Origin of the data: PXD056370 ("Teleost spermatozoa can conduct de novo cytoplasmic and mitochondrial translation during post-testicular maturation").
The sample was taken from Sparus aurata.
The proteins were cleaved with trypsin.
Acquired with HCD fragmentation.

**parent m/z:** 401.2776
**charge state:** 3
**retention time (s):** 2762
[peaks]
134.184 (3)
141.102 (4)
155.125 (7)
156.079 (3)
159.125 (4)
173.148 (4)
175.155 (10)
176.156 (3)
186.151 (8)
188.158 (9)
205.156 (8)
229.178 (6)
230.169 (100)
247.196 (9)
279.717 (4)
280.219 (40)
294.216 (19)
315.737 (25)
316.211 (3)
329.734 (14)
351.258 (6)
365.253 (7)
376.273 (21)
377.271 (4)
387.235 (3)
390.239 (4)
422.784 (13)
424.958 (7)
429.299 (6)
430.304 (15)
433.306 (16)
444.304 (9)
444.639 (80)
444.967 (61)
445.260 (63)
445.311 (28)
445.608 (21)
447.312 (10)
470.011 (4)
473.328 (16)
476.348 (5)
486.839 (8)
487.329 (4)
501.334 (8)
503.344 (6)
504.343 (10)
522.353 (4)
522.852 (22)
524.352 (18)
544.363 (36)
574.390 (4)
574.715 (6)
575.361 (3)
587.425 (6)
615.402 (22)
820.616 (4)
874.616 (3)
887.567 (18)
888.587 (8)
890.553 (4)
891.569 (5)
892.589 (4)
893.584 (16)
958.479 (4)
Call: none found
Measured neutral mass: 1200.811 Da